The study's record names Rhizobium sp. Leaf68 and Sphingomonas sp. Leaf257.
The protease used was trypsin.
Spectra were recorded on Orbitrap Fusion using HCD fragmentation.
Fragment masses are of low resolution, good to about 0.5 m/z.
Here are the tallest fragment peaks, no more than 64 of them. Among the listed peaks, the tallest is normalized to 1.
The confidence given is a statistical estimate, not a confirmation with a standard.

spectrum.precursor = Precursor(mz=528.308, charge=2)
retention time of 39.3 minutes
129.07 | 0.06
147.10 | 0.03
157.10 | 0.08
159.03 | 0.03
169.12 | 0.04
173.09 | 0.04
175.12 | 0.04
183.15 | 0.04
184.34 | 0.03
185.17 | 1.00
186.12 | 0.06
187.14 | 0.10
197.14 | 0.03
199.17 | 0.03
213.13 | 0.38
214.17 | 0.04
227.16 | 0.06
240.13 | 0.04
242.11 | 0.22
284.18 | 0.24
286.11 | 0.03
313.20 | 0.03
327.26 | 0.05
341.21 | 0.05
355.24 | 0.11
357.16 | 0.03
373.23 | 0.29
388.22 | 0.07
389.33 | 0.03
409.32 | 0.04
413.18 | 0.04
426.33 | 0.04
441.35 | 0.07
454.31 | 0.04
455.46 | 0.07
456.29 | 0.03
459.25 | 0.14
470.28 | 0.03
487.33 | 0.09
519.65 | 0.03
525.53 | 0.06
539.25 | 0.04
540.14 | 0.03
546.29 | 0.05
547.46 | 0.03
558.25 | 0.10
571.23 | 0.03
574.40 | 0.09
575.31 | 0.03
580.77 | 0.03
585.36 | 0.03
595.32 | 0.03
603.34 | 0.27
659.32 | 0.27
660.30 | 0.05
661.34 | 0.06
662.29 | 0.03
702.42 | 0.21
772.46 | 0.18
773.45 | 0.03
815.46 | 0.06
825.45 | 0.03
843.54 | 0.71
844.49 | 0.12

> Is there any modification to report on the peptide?
No modification to report.

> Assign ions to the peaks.
147.10 y1; 373.23 y3; 487.33 y4; 558.25 y5; 659.32 y6; 772.46 y7; 843.54 y8; 213.13 b2; 284.18 b3; 129.07 y1-H2O; 355.24 y3-H2O; 825.45 y8-H2O; 185.17 a2; 660.30 y6 13C; 773.45 y7 13C; 844.49 y8 13C

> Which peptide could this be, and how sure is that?
VIALTANPEK
Probability correct: 0.99

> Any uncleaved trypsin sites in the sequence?
It has none.